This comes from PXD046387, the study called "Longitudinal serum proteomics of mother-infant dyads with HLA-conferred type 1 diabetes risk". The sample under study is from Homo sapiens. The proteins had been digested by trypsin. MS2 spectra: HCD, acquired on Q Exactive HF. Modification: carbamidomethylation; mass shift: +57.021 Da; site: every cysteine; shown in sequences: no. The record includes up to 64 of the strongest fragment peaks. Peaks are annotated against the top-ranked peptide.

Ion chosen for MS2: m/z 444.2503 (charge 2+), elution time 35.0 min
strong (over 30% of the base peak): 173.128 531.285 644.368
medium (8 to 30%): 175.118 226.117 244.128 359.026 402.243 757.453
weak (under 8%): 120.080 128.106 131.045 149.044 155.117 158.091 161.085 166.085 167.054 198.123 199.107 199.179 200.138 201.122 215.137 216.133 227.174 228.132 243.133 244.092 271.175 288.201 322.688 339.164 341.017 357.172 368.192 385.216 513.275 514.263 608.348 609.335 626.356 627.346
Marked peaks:
- y1+ +R, 175.118
- y2+ +L, 288.201
- y3+ +N, 402.243
- y4+ +E, 531.285
- y5+ +L, 644.368
- y5++, 322.688
- y6+ +I, 757.453
- b1+ +(carb)-S, 131.045
- b2+ +I, 244.128
- y1-NH3+, 158.091
- y2-NH3+, 271.175
- y3-NH3+, 385.216
- y4-H2O+, 513.275
- y4-NH3+, 514.263
- y5-H2O+, 626.356
- y5-NH3+, 627.346
- b2-H2O+, 226.117
- a2+, 216.133
- internal IL-CO, 199.179
- internal NL-CO, 200.138
- internal LE-CO, 215.137
- internal IL, 227.174
- internal NL, 228.132
- internal LE, 243.133
- internal EN, 244.092
- internal LEN-H2O, 339.164
- internal LEN, 357.172
Call: (carb)-SILENLR
Est. probability: 90%
Elemental formula: C37H66N12O13; Calculated monoisotopic mass: 886.4872 Da; Explained intensity: 79%; Cleavages seen: 6 of 6; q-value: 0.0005; Protein: Fibrinogen beta chain (FGB, P02675); Residues: 200-206; Species: Homo sapiens; Precursor neutral mass: 886.486 Da; Order not shown by the fragments: none